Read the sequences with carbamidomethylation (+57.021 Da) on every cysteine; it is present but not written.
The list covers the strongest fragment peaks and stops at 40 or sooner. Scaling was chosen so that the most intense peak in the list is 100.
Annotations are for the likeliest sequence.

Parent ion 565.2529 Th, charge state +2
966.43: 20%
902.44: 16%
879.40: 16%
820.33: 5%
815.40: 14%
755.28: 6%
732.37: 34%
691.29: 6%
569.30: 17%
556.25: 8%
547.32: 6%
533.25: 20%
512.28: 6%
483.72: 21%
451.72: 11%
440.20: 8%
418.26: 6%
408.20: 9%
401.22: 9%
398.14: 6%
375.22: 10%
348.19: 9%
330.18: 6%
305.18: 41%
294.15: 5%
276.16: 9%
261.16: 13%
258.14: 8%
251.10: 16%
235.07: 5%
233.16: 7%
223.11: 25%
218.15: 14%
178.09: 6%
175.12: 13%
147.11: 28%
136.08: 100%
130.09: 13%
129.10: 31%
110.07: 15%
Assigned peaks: y1 +K 147.11, y2 +E 276.16, y3 +V 375.22, y4 +H 512.28, y5 +G 569.30, y6 +Y 732.37, y7 +M[Oxidation] 879.40, y7++ 440.20, y8 +S 966.43, y8++ 483.72, b2 +YS 251.10, b3 +M[Oxidation] 398.14, b6 +YGH 755.28, y1-H2O 129.10, y1-NH3 130.09, y2-H2O 258.14, y7-CH4SO 815.40, y7-CH4SO++ 408.20, y8-CH4SO 902.44, y8-CH4SO++ 451.72, b6-CH4SO 691.29, a2 223.11, prec-CH4SO++ 533.25, prec-H2O++ 556.25, internal SM[Oxidation] 235.07, internal GHV 294.15, H immonium 110.07, Y immonium 136.08
Best match: YSM[Oxidation]YGHVEK
How sure: confident, 99%
Modifications: oxidation on M3
Calculated monoisotopic mass: 1128.4910 Da
Precursor error: +0.2 ppm
Intensity explained: 78%
Bonds covered: 8 of 8
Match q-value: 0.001
From protein: NAD(P)H dehydrogenase (quinone) (AXG93_4085s1300, A0A176WHV2)
Residues: 10-18
Observed mass: 1128.491 Da
Termini: one end was not made by the enzyme

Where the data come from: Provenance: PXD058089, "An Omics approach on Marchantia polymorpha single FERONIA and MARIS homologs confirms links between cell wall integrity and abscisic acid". Taxonomy: Marchantia polymorpha. Conditions of this sample: run type: fraction series; material: thallus with rhizoids; pooled conditions: Tak-1, Tak-2, Mpfer-1, Mpmri-1; extract: strong cation exchange fractionation; fraction: SCX fraction 8. The digesting enzyme was trypsin. The fragmentation method was HCD, and the measurements were made on Q Exactive Plus.